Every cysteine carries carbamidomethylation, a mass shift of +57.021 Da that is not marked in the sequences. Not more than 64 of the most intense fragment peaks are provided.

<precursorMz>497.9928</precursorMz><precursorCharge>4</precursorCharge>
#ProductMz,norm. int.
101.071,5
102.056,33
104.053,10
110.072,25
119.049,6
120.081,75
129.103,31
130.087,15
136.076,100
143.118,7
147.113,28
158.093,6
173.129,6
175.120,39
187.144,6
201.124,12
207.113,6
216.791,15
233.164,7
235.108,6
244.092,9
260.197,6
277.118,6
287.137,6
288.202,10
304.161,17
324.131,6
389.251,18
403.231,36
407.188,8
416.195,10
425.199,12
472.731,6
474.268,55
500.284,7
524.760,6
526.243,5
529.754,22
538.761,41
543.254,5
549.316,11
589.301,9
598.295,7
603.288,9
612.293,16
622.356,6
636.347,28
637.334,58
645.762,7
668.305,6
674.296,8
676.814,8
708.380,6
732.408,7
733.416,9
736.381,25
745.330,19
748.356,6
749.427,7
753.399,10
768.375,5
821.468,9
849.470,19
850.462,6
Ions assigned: 136.076 [immonium Y] | 120.081 [immonium F] | 637.334 [y(5)] | 474.268 [y(4)] | 538.761 [b(10) 2+] | 175.120 [y(1)] | 403.231 [y(3)] | 102.056 [a(1)] | 110.072 [immonium H] | 529.754 [b(10)-H2O 2+] | 304.161 [y(2)] | 612.293 [b(11) 2+] | 425.199 [b(8) 2+] | 416.195 [b(8)-H2O 2+] | 603.288 [b(11)-H2O 2+] | 676.814 [b(12) 2+] | 472.731 [b(9)-H2O 2+] | 158.093 [y(1)-NH3] | 287.137 [y(2)-NH3] | 668.305 [b(12)-NH3 2+] | 207.113 [int YA-CO] | 277.118 [int FE] | 748.356 [y(6)-H2O] | 324.131 [b(3)] | 235.108 [int YA]
Proposed sequence: EGHTSVHTLNFEYAVER 99%
Mods: none | Monoisotopic mass: 1987.9388 Da | Precursor error: +1.7 ppm | Bond coverage: 9 of 16 | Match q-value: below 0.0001 | Order taken from the database: E1-H3, T4-T8, L9-N10

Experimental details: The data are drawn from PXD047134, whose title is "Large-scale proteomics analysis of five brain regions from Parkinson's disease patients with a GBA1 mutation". Biological source: Homo sapiens. Experimental condition: material: brain tissue; clinical group: idiopathic Parkinson's disease. Digest: trypsin. MS2 spectra: HCD, acquired on Q Exactive HF.